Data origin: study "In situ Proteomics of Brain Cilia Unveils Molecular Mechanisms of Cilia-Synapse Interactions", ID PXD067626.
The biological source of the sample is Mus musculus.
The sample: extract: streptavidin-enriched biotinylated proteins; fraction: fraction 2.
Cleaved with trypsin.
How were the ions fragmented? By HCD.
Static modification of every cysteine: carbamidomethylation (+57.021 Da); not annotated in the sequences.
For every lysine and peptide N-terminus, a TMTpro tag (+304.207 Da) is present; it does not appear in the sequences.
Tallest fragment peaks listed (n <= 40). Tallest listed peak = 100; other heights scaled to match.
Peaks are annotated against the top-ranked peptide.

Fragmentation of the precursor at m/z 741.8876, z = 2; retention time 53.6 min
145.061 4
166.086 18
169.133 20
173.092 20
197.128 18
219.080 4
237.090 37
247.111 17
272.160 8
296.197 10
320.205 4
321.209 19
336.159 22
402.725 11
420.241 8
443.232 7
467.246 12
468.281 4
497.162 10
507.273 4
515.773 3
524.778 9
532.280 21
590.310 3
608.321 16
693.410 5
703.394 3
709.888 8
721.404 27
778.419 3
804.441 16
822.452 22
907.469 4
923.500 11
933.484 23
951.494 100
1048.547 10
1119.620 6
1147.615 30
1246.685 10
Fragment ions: 169.13 = internal PV-CO, 173.09 = y2-CH4SO, 197.13 = internal PV, 219.08 = y2-H2O, 237.09 = y2, 247.11 = internal VM(ox), 272.16 = y3-CH4SO, 296.20 = internal PVV, 336.16 = y3, 420.24 = b1, 443.23 = internal PVVM(ox), 468.28 = y5-CH4SO, 507.27 = b2, 532.28 = y5, 590.31 = b3-H2O, 608.32 = b3, 693.41 = a4, 703.39 = b4-H2O, 709.89 = parent-CH4SO^2, 721.40 = b4, 804.44 = b5-H2O, 822.45 = b5, 923.50 = a6, 933.48 = b6-H2O, 951.49 = b6, 1048.55 = b7, 1119.62 = a8, 1147.62 = b8, 1246.69 = b9
Ranked matches:
1) DSTLTEPVVM(ox)A (prob. 99%)
Formula: C57[13C]7H108N12[15N]2O23S
Calculated mass: 1481.7608 Da
Error: -0.1 ppm
Intensity explained: 84%
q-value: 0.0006
From protein: Serine/threonine-protein phosphatase 2A 56 kDa regulatory subunit gamma isoform (Ppp2r5c, Q60996)
Taxon: Mus musculus
Observed mass: 1481.761 Da
Residues the ladder does not order: M10-A11